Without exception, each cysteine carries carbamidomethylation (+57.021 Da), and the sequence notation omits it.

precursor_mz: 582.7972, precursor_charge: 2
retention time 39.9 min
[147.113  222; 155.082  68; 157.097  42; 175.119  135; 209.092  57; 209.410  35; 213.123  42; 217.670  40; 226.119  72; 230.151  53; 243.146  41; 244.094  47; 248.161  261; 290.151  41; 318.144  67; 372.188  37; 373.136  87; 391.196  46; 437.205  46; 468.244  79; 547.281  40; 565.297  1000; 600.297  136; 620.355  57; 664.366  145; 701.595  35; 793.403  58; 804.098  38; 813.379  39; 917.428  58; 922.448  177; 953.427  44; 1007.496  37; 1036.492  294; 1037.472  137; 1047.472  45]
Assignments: y1 +K (147.113), y2 +T (248.161), y4 +GY (468.244), y5 +P (565.297), y6 +V (664.366), y7 +E (793.403), y8 +E (922.448), y9 +N (1036.492), b2 +KN (243.146), b3 +E (372.188), b5 +EV (600.297), b8 +PGY (917.428), y2-18 (230.151), y5-18 (547.281), b2-17 (226.119), PG internal (155.082), NE internal (244.094), PGY internal (318.144), NEE internal (373.136)
Match: KNEEVPGYTK, firm, 99%
Modifications: none; Elemental formula: C51H81N13O18; Monoisotopic mass: 1163.5823 Da; Error: -2.1 ppm; Protein's organism: Homo sapiens; Precursor neutral mass: 1163.580 Da; Order not shown by the fragments: G7-Y8

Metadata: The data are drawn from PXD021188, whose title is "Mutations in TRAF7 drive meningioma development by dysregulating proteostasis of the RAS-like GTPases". Sampled organism(s): Homo sapiens. The sample: material: primary meningeal cells; extract: tryptic digest, total proteome. Proteolysis was carried out with trypsin. What were the spectra measured on? Q Exactive HF.